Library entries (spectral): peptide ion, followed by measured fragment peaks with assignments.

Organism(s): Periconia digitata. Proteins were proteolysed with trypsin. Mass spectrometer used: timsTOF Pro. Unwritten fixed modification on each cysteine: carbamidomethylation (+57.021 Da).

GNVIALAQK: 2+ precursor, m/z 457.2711
226.116/6
244.129/2
257.159/1 (y(5)-NH3++)
271.139/2 (b(3)+)
273.190/1
275.166/4 (y(2)+)
281.201/1
284.191/1
293.157/1
304.961/1
311.175/2
330.188/2
339.195/7
342.175/3
346.202/4 (y(3)+)
364.676/2
367.198/1 (b(4)-NH3+)
369.251/2
372.244/5
377.188/2
383.211/1
384.220/8 (b(4)+)
385.217/1
391.676/1
403.180/1
439.755/1
441.245/1
448.765/1 (precursor-NH3++)
459.291/23 (y(4)+)
483.290/2
485.332/4
488.288/1
497.310/3
515.300/6
530.323/93 (y(5)+)
535.864/1
540.306/2
552.349/1
559.313/2
568.341/1 (b(6)+)
571.792/2
586.209/1
604.293/3
609.364/1
614.355/1
627.217/1
629.351/3
643.408/100 (y(6)+)
644.086/2
644.706/1
653.396/1
671.399/3
681.382/1
684.305/1
704.359/1
725.454/1 (y(7)-NH3+)
731.376/1
742.476/43 (y(7)+)
800.447/2
834.398/4
883.510/3
933.412/1
1025.590/2
1057.990/1
Estimated probability: 99%

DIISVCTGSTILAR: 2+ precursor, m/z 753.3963
201.121/2 (a(2)+)
229.117/4 (b(2)+)
246.152/2 (y(2)+)
342.200/8 (b(3)+)
345.995/1
359.234/2 (y(3)+)
397.206/8
411.215/19 (b(4)-H2O+)
412.225/2
429.229/6 (b(4)+)
432.224/2
460.215/1
471.736/2
472.181/1
472.323/2 (y(4)+)
505.204/1
510.289/15 (b(5)-H2O+)
514.784/1
528.293/4 (b(5)+)
532.269/1
535.309/1
539.281/2 (y(10)++)
561.259/2
571.230/2
573.363/5 (y(5)+)
582.807/4 (y(11)++)
597.322/2
660.398/7 (y(6)+)
670.318/3 (b(6)-H2O+)
675.813/2
679.347/1
682.360/2
687.276/2
688.342/4 (b(6)+)
717.416/23 (y(7)+)
722.380/1
735.876/1
744.382/4 (precursor-H2O++)
772.345/2
789.387/3 (b(7)+)
818.467/34 (y(8)+)
846.394/4 (b(8)+)
870.473/3
891.409/1
916.520/1
918.463/3
978.499/100 (y(9)+)
979.308/1
1001.459/1
1006.478/1
1032.544/1
1077.563/19 (y(10)+)
1129.548/3 (b(11)-H2O+)
1146.579/1 (y(11)-H2O+)
1147.582/2 (b(11)+)
1164.601/54 (y(11)+)
1243.637/3
1259.652/8 (y(12)-H2O+)
1277.687/41 (y(12)+)
1320.730/2
1349.615/10
1437.725/2
1505.787/9 (precursor+)
1639.248/1
Estimated probability: 99%

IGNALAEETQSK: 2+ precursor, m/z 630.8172
283.173/5
285.149/7 (b(3)+)
370.207/10 (int. NALA)
373.216/8
410.196/10
463.249/8 (y(4)+)
480.227/10 (y(9)-NH3++)
510.719/14
523.281/9 (b(6)-NH3+)
550.269/4
558.303/8
560.194/10
581.661/12
586.737/11
593.294/8
622.719/19
626.237/6
638.229/7
652.319/7 (b(7)-NH3+)
674.276/10
676.301/9
685.354/6
704.325/5
714.384/8
721.345/16 (y(6)+)
726.363/1
756.345/5
757.378/11
758.368/4
765.249/8
774.362/2 (y(7)-H2O+)
792.369/100 (y(7)+)
801.293/14
803.407/7
805.389/9
829.253/11
888.422/13 (y(8)-NH3+)
899.429/7 (b(9)+)
900.352/3
902.488/8
903.465/3
904.172/13
904.305/3
905.447/24 (y(8)+)
1011.329/6
1029.583/1
1094.616/3
1130.487/9
1147.536/28 (y(11)+)
1147.814/8
1245.630/24
Estimated probability: 99%